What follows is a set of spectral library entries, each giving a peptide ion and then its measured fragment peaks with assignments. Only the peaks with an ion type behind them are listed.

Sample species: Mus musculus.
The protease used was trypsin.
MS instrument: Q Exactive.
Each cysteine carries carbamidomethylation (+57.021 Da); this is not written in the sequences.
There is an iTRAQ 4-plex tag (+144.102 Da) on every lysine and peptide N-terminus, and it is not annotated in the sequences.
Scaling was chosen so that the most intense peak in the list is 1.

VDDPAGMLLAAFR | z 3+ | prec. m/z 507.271
104.053|0.15 "imm(M)";
120.081|0.25 "imm(F)";
145.108|0.07 "tag ion";
157.133|0.03 "int LA-CO";
158.092|0.06 "y1-NH3";
175.119|0.19 "y1";
185.129|0.04 "int LA";
189.069|0.02 "int GM";
191.118|0.06 "int AF-CO";
199.180|0.06 "int LL-CO";
219.113|0.04 "int AF";
227.175|0.03 "int LL";
244.177|0.04 "b1";
256.166|0.04 "int LAA";
302.152|0.02 "int GML";
305.160|0.13 "y2-NH3";
322.187|0.07 "y2";
357.159|0.03 "int PAGM";
359.207|0.07 "b2";
376.197|0.06 "y3-NH3";
393.224|0.20 "y3";
447.235|0.05 "y4-NH3";
456.221|0.08 "b3-H2O";
464.261|0.69 "y4";
474.232|1.00 "b3";
560.318|0.02 "y5-NH3";
571.285|0.10 "b4";
577.346|0.73 "y5";
642.321|0.09 "b5";
671.350|0.03 "a6";
690.430|0.29 "y6";
699.343|0.65 "b6";
802.390|0.10 "a7";
821.475|0.03 "y7";
830.384|0.28 "b7";
878.492|0.14 "y8";
943.470|0.06 "b8"
Match confidence: 99%

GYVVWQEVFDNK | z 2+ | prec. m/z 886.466
101.071|0.05 "imm(Q)";
120.081|0.13 "imm(F)";
136.076|0.17 "imm(Y)";
145.108|0.25 "tag ion";
159.091|0.11 "imm(W)";
174.134|0.06 "a1";
202.129|0.27 "b1";
230.113|0.04 "int QE-CO";
258.108|0.06 "int QE";
291.215|0.39 "y1";
315.144|0.07 "int WQ";
337.199|0.31 "a2";
357.175|0.05 "int QEV";
365.194|0.76 "b2";
388.231|0.14 "y2-NH3";
405.258|0.71 "y2";
436.267|0.38 "a3";
464.262|1.00 "b3";
520.283|0.14 "y3";
535.336|0.06 "a4";
563.331|0.42 "b4";
667.352|0.27 "y4";
749.406|0.05 "b5";
766.423|0.14 "y5";
877.461|0.10 "b6";
895.467|0.09 "y6";
1006.509|0.11 "b7";
1023.517|0.05 "y7";
1209.599|0.07 "y8"
Match confidence: 99%

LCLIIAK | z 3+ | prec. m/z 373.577
133.043|0.02 "imm(C(cam))";
145.108|0.21 "tag ion";
157.134|0.05 "int IA-CO";
185.129|0.01 "int IA";
230.198|0.08 "a1";
258.193|0.18 "b1";
274.191|0.01 "y1-NH3";
291.215|0.64 "y1";
344.241|0.01 "y2-H2O";
345.228|0.01 "y2-NH3";
362.252|1.00 "y2";
390.229|0.13 "a2";
418.224|0.74 "b2";
431.271|0.01 "y6^2";
475.336|0.33 "y3";
503.313|0.19 "a3";
531.308|0.35 "b3";
616.398|0.02 "a4";
644.393|0.03 "b4"
Match confidence: 99%